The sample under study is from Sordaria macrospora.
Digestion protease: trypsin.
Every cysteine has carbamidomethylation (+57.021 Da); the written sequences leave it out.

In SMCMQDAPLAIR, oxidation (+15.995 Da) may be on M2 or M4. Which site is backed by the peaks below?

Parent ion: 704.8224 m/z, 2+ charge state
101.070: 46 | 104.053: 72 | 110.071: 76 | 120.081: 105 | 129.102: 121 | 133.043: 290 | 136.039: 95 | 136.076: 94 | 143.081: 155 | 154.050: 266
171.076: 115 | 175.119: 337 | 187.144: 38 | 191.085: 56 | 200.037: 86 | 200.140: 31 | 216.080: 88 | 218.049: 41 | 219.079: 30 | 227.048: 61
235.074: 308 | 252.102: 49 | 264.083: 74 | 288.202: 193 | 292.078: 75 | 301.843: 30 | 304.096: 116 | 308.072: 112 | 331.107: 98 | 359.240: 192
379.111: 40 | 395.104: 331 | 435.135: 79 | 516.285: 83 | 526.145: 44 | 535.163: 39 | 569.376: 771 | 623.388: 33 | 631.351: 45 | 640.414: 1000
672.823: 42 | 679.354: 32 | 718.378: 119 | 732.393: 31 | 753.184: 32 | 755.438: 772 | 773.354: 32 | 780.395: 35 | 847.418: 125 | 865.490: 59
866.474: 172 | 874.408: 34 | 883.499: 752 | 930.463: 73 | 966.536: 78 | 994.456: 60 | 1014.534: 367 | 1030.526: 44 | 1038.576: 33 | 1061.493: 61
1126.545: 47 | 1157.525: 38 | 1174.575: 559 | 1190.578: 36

Putting the modification on M2 matches b3 at 395.104, y9 at 1014.534 and y10 at 1174.575; putting it on M4 does not. So it is M2: SM[Oxidation]CMQDAPLAIR.

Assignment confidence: secure, 99%
Interpreted peaks:
m/z 101.07: immonium Q
m/z 104.05: immonium M
m/z 133.04: immonium C(cam)
m/z 171.08: b2-CH4SO
m/z 175.12: y1
m/z 235.07: b2
m/z 264.08: CM-CO internal
m/z 288.20: y2
m/z 292.08: CM internal
m/z 308.07: M[Oxidation]C internal
m/z 331.11: b3-CH4SO
m/z 359.24: y3
m/z 395.10: b3
m/z 526.15: b4
m/z 535.16: CMQD internal
m/z 569.38: y5
m/z 623.39: y6-NH3
m/z 640.41: y6
m/z 672.82: parent-CH4SO++
m/z 755.44: y7
m/z 865.49: y8-H2O
m/z 866.47: y8-NH3
m/z 883.50: y8
m/z 1014.53: y9
m/z 1174.58: y10